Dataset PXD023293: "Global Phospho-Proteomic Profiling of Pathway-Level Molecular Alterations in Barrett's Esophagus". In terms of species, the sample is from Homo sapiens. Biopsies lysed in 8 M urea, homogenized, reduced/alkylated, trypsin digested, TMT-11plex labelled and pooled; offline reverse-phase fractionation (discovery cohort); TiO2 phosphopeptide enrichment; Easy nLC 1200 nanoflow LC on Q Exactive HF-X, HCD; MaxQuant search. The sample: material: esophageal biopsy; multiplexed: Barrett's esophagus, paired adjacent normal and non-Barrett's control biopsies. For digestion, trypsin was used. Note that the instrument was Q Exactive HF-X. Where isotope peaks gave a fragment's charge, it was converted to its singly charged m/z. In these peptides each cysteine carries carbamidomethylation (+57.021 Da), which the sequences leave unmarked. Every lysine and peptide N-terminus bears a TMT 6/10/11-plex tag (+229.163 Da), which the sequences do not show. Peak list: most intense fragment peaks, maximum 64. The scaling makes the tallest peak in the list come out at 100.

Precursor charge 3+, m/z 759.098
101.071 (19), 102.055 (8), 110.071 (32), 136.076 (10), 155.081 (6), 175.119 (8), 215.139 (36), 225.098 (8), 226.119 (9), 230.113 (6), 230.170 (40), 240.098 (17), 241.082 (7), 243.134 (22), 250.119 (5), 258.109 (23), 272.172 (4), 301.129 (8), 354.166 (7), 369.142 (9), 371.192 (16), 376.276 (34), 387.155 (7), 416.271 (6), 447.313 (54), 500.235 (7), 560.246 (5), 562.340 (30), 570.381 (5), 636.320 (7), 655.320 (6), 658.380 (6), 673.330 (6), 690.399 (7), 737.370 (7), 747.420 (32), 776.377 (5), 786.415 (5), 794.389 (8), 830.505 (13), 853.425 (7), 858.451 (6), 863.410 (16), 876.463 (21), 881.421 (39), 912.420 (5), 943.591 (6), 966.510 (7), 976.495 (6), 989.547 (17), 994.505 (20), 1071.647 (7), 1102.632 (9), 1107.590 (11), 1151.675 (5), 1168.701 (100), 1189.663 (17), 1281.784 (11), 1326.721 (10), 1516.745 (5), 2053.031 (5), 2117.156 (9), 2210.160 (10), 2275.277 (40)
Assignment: YNETGSILPGAIGGSKPR (firm)
Formula: C95[13C]8H169N25[15N]2O30; Cleavages seen: 11 of 17
Fragment matches: y1 = 175.119, y2 = 272.172, y6 = 830.505, y7 = 943.591, y9 = 1071.647, y10 = 1168.701, y11 = 1281.784, b3 = 636.320, b4 = 737.370, b5 = 794.389, b6 = 881.421, b7 = 994.505, b8 = 1107.590, y10-NH3 = 1151.675, b5-H2O = 776.377, b6-H2O = 863.410, b7-H2O = 976.495, a6 = 853.425, a7 = 966.510, prec = 2275.277, internal-PGA = 226.119, imm(E) = 102.055, imm(Y) = 136.076, whole tag = 230.170